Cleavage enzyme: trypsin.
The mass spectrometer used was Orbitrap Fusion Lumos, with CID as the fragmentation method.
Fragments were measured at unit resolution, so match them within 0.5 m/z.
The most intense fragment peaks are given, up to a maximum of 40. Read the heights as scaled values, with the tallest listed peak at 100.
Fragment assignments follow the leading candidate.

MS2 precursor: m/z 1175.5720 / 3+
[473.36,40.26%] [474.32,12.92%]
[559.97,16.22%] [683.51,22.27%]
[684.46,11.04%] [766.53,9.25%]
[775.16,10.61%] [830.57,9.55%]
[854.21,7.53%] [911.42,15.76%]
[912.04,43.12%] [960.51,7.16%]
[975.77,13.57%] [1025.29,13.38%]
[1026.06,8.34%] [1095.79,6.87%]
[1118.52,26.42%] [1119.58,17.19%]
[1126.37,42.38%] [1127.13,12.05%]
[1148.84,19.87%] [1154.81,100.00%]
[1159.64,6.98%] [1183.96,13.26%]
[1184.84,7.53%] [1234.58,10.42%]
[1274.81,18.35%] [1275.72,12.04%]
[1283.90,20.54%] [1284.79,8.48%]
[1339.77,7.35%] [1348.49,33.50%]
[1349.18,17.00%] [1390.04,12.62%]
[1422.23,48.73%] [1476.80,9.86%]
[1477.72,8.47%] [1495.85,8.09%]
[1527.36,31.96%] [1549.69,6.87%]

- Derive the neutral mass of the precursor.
  The expression (m/z − 1.00728) × 3 evaluates to 3523.694 Da.

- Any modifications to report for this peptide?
  The answer is yes: a TMT 6/10/11-plex tag on the N-terminus, oxidation on M23 and a TMT 6/10/11-plex tag on K27.

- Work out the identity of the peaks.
  473.36  y2
683.51  y4
830.57  y5
1159.64  y8
1476.80  y11
1118.52  b7
559.97  b7^2
775.16  b11^2
854.21  b13^2
911.42  b14^2
975.77  b15^2
1025.29  b16^2
1126.37  b18^2
1183.96  b19^2
1283.90  b21^2
1348.49  b22^2
1274.81  y9 or b21-H2O^2
474.32  y2 M+1
684.46  y4 M+1
1119.58  b7 M+1
1477.72  y11 M+1

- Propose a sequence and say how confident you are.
  1. [TMT6plex]-TREEEEDSTIEASDQVSDDTVEM[Oxidation]PLPK[TMT6plex]: 99%

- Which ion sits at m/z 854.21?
  The peak at m/z 854.21 is the ion b13^2, which here means the first 13 residues (TREEEEDSTIEAS), charge 2+.

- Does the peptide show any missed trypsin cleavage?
  The chain stayed uncut after R2, which makes 1.

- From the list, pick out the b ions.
  b7, b11, b13, b14, b15, b16, b18, b19, b21 and b22.